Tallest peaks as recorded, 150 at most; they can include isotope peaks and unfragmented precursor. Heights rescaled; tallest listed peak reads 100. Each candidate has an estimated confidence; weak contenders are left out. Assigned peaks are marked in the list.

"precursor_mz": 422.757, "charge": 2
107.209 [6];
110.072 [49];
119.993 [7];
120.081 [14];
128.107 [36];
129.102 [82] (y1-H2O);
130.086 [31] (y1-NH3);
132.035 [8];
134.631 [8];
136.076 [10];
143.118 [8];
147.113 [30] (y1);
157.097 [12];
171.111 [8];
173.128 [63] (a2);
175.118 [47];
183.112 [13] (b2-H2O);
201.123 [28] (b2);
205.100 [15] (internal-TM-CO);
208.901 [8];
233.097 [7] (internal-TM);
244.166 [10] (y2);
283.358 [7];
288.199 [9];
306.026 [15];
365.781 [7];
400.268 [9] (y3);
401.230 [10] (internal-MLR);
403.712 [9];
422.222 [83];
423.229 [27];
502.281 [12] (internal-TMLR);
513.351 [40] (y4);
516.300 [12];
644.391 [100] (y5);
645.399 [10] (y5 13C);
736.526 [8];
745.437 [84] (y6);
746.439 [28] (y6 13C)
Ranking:
* VTMLRPK	very high
Modified residues: none; Monoisotopic mass: 843.5000 Da; Protein's organism: Homo sapiens; Residues the ladder does not order: none

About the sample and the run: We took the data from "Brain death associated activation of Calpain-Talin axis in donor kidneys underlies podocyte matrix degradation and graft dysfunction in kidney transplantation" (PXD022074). Species sampled: Homo sapiens. Recorded for this sample: run type: fraction series; material: kidney cortex biopsy, pooled; fraction: gel slice 09. The digestion used trypsin. The mass spectrometer used for acquisition was Q Exactive HF.